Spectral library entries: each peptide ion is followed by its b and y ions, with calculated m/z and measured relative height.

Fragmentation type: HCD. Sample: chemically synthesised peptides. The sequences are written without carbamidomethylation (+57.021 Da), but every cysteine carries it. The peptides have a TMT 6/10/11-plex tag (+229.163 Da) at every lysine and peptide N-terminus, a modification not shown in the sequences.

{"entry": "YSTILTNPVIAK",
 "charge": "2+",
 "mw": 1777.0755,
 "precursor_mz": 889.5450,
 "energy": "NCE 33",
 "mz_array": [376.276, 393.234, 447.313, 480.266, 560.397, 581.313, 599.392, 659.465, 694.397, 756.518, 807.481, 870.561, 908.529, 971.609, 1022.572, 1084.693, 1119.625, 1197.777, 1218.693, 1298.824, 1331.777, 1385.857, 1402.814],
 "intensity_array": [75, 51, 90, 32, 48, 60, 2, 6, 71, 100, 58, 34, 37, 36, 48, 27, 4, 8, 12, 6, 11, 12, 6],
 "label": ["y1+", "b1+", "y2+", "b2+", "y3+", "b3+", "y9++", "y4+", "b4+", "y5+", "b5+", "y6+", "b6+", "y7+", "b7+", "y8+", "b8+", "y9+", "b9+", "y10+", "b10+", "y11+", "b11+"]}

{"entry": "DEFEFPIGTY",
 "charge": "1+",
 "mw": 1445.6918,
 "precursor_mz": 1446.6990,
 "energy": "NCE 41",
 "mz_array": [182.081, 283.129, 345.197, 474.240, 621.308, 750.351, 897.419, 994.472],
 "intensity_array": [3, 1, 52, 100, 55, 63, 7, 2],
 "label": ["y1+", "y2+", "b1+", "b2+", "b3+", "b4+", "b5+", "b6+"]}

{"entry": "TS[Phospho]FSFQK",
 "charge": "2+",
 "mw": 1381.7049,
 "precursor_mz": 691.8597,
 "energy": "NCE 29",
 "mz_array": [331.218, 376.276, 498.216, 504.334, 645.285, 651.403, 732.317, 738.435, 885.503, 1007.444, 1052.502],
 "intensity_array": [41, 57, 31, 32, 6, 63, 6, 50, 100, 15, 9],
 "label": ["b1+", "y1+", "b2+", "y2+", "b3+", "y3+", "b4+", "y4+", "y5+", "b6+", "y6+"]}

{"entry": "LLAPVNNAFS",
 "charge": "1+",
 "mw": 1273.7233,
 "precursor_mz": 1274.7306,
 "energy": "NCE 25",
 "mz_array": [343.254, 456.338, 527.375, 624.428, 723.497, 748.362, 819.400, 837.540, 932.484, 951.582, 1022.620, 1169.688],
 "intensity_array": [14, 34, 100, 3, 18, 31, 10, 12, 3, 9, 13, 5],
 "label": ["b1+", "b2+", "b3+", "b4+", "b5+", "y7+", "y8+", "b6+", "y9+", "b7+", "b8+", "b9+"]}

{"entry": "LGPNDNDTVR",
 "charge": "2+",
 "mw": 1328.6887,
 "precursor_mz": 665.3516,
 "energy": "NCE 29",
 "mz_array": [175.119, 274.187, 343.254, 375.235, 400.276, 494.228, 604.305, 611.371, 719.332, 726.398, 840.441, 930.428, 955.468, 987.449, 1056.516, 1155.584],
 "intensity_array": [41, 5, 62, 100, 25, 2, 98, 6, 3, 89, 7, 23, 91, 79, 21, 27],
 "label": ["y1+", "y2+", "b1+", "y3+", "b2+", "y9++", "y5+", "b4+", "y6+", "b5+", "b6+", "y8+", "b7+", "y9+", "b8+", "b9+"]}

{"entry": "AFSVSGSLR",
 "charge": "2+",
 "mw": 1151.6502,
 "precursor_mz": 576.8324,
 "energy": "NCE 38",
 "mz_array": [175.119, 288.203, 301.207, 375.235, 432.257, 448.276, 519.289, 535.308, 618.357, 634.376, 705.389, 721.408, 778.430, 852.457, 865.462, 978.546],
 "intensity_array": [100, 8, 48, 3, 7, 20, 13, 36, 11, 34, 26, 18, 28, 36, 52, 14],
 "label": ["y1+", "y2+", "b1+", "y3+", "y4+", "b2+", "y5+", "b3+", "y6+", "b4+", "y7+", "b5+", "b6+", "y8+", "b7+", "b8+"]}

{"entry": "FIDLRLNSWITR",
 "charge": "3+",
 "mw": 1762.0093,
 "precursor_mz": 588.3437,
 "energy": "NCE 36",
 "mz_array": [175.119, 276.167, 377.239, 389.251, 437.771, 490.323, 523.299, 551.335, 575.330, 579.841, 594.851, 605.350, 637.354, 662.362, 687.890, 718.434, 744.432, 776.405, 794.956, 889.489],
 "intensity_array": [20, 1, 6, 2, 2, 4, 2, 1, 2, 100, 3, 54, 1, 6, 5, 2, 3, 5, 6, 7],
 "label": ["y1+", "y2+", "b1+", "y3+", "b5++", "b2+", "y8++", "b7++", "y4+", "y9++", "b8++", "b3+", "y10++", "y5+", "b9++", "b4+", "b10++", "y6+", "b11++", "y7+"]}

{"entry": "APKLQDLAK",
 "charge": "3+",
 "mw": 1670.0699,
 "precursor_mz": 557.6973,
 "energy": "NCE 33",
 "mz_array": [301.207, 376.276, 378.263, 434.805, 447.313, 498.834, 556.347, 560.397, 612.889, 637.416, 648.408, 675.424, 685.942, 803.482, 916.567],
 "intensity_array": [31, 14, 7, 10, 12, 16, 100, 39, 10, 3, 7, 11, 68, 5, 3],
 "label": ["b1+", "y1+", "b3++", "b4++", "y2+", "b5++", "b6++", "y3+", "b7++", "y7++", "b8++", "y4+", "y8++", "y5+", "y6+"]}

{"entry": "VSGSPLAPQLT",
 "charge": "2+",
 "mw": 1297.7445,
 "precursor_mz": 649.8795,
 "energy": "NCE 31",
 "mz_array": [120.066, 233.150, 329.239, 361.208, 416.271, 458.261, 473.292, 529.298, 560.324, 657.377, 770.461, 841.498, 1066.609],
 "intensity_array": [1, 3, 3, 1, 1, 17, 2, 2, 18, 1, 40, 100, 9],
 "label": ["y1+", "y2+", "b1+", "y3+", "b2+", "y4+", "b3+", "y5+", "b4+", "b5+", "b6+", "b7+", "b9+"]}

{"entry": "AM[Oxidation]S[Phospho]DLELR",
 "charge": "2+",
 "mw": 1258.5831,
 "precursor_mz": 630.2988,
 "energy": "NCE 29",
 "mz_array": [175.119, 288.203, 301.207, 417.246, 448.243, 530.330, 645.357, 730.268, 812.355, 843.352, 972.395, 1085.479],
 "intensity_array": [34, 100, 10, 12, 4, 60, 17, 17, 2, 6, 19, 5],
 "label": ["y1+", "y2+", "b1+", "y3+", "b2+", "y4+", "y5+", "b4+", "y6+", "b5+", "b6+", "b7+"]}

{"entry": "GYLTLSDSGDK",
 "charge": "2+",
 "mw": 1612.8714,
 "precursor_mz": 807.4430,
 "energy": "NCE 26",
 "mz_array": [287.192, 376.276, 450.255, 491.303, 548.324, 563.339, 635.356, 664.387, 750.383, 777.471],
 "intensity_array": [18, 100, 36, 5, 9, 32, 68, 32, 14, 23],
 "label": ["b1+", "y1+", "b2+", "y2+", "y3+", "b3+", "y4+", "b4+", "y5+", "b5+"]}

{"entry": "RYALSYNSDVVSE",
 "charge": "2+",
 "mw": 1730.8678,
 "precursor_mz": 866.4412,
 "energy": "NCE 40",
 "mz_array": [148.060, 235.092, 386.271, 492.279, 549.301, 592.817, 620.372, 650.330, 699.864, 733.456, 820.488, 983.551, 1097.594, 1299.653],
 "intensity_array": [11, 17, 7, 7, 23, 8, 4, 100, 1, 4, 6, 4, 4, 36],
 "label": ["y1+", "y2+", "b1+", "b6++", "b7++", "b8++", "b3+", "b9++", "b10++", "b4+", "b5+", "b6+", "b7+", "b9+"]}

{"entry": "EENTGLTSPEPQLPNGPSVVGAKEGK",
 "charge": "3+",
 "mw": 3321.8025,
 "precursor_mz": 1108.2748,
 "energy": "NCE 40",
 "mz_array": [359.213, 376.276, 433.297, 488.255, 495.821, 524.332, 562.340, 573.866, 602.298, 623.400, 666.916, 703.346, 715.443, 743.953, 760.367, 800.975, 849.501, 873.452, 919.598, 974.499, 990.635, 1047.656, 1061.531, 1146.725, 1158.584, 1245.793, 1287.627, 1384.679, 1429.878, 1486.899, 1512.738, 1600.942, 1697.995],
 "intensity_array": [27, 10, 33, 34, 4, 13, 21, 13, 32, 7, 2, 34, 19, 69, 100, 3, 13, 91, 24, 68, 15, 73, 69, 44, 4, 9, 62, 2, 11, 34, 7, 2, 6],
 "label": ["b1+", "y1+", "y2+", "b2+", "y5++", "y6++", "y3+", "y7++", "b3+", "y8++", "y9++", "b4+", "y10++", "y11++", "b5+", "y12++", "y13++", "b6+", "y4+", "b7+", "y5+", "y6+", "b8+", "y7+", "b9+", "y8+", "b10+", "b11+", "y10+", "y11+", "b12+", "y12+", "y13+"]}